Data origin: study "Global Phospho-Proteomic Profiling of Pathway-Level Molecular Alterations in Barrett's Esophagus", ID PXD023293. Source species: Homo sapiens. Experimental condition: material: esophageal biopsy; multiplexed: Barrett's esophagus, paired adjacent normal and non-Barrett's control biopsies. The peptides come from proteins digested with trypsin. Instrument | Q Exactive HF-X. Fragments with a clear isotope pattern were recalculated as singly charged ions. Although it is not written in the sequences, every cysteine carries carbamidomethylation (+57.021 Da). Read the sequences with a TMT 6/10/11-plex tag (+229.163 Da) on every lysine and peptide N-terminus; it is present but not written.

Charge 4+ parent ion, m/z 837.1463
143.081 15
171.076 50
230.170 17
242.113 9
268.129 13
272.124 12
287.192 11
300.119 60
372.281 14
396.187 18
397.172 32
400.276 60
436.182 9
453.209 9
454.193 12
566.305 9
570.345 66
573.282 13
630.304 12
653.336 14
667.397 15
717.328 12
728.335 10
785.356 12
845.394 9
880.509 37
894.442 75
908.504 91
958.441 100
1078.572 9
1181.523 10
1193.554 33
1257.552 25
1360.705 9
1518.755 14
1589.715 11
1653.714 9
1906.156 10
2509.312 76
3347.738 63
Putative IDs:
* GLP[+15.9949]GPP[+15.9949]GAP[+15.9949]GPQGFQGPP[+15.9949]GEP[+15.9949]GEP[+15.9949]GASGPM[+15.9949]GPR 20%
* GLP[+15.9949]GPP[+15.9949]GAP[+15.9949]GPQGFQGPP[+15.9949]GEP[+15.9949]GEP[+15.9949]GASGP[+15.9949]MGPR 10%
* GLP[+15.9949]GPP[+15.9949]GAP[+15.9949]GPQGFQGPP[+15.9949]GEP[+15.9949]GEP[+15.9949]GASGPMGP[+15.9949]R 10%
* none of these 60%
Identified fragments, assuming the first:
143.081 15 internal P[+15.9949]G-CO
171.076 50 internal P[+15.9949]G
230.170 17 cleaved tag
242.113 9 internal P[+15.9949]GA
268.129 13 internal P[+15.9949]GP
272.124 12 unknown
287.192 11 b1
300.119 60 internal P[+15.9949]GE
372.281 14 a2
396.187 18 internal P[+15.9949]GPQ
397.172 32 internal PP[+15.9949]GE
400.276 60 b2
436.182 9 unknown
453.209 9 internal P[+15.9949]GPQG
454.193 12 unknown
566.305 9 y6-CH4SO
570.345 66 b4
573.282 13 y5
630.304 12 y6
653.336 14 y7-CH4SO
667.397 15 b5
717.328 12 y7
728.335 10 unknown
785.356 12 unknown
845.394 9 y9
880.509 37 a8
894.442 75 y10-CH4SO
908.504 91 b8
958.441 100 y10
1078.572 9 b10
1181.523 10 unknown
1193.554 33 y13-CH4SO
1257.552 25 y13
1360.705 9 b13
1518.755 14 unknown
1589.715 11 y17-CH4SO
1653.714 9 y17
1906.156 10 unknown
2509.312 76 unknown
3347.738 63 unknown